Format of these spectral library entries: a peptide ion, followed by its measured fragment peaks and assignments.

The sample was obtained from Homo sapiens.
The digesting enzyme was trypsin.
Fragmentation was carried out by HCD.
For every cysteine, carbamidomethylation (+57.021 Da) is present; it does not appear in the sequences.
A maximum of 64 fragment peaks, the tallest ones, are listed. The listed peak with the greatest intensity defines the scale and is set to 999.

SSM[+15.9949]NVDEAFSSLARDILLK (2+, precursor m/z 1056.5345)
120.081 50 Imm-F
129.102 134 y1-H2O
130.086 105 y1-NH3
136.076 22
147.113 191 y1
229.118 27 int. DI
242.187 26 y2-H2O
245.078 27 int. DE
260.197 212 y2
262.085 28 int. M[+15.9949]N
322.108 26 b3
373.282 123 y3
436.148 111 b4
471.221 22 b5-CH4SO
486.365 120 y4
490.198 22
507.225 63 a5
518.193 81 b5-NH3
535.215 130 b5
565.262 23
650.243 26 b6
731.923 49 y13^2+
744.257 27
757.493 41 y6
812.384 27
813.867 24 b15^2+
814.357 28
814.860 42
828.537 90 y7
850.328 22 b8
856.903 64
895.985 24 y16^2+
896.486 47 y16^2+ iso1
905.449 23
941.621 26 y8
960.473 23
969.517 26 y17^2+
970.006 28
1015.515 43
1016.029 82
1024.539 725 parent-CH4SO^2+
1025.037 999 parent-CH4SO^2+ iso1
1028.654 56 y9
1030.604 52
1047.536 64 parent-H2O^2+
1048.029 128 parent-NH3^2+
1049.017 28
1092.523 26
1115.682 151 y10
1129.504 162
1130.526 71
1262.749 132 y11
1333.772 94 y12
1334.786 150 y12 iso1
1378.620 41
1462.819 106 y13
1562.698 27
1577.854 198 y14
1579.875 87
1626.702 56 b15
1676.909 54 y15
1677.885 23
1789.850 25
1853.840 58
Confidence: 0.99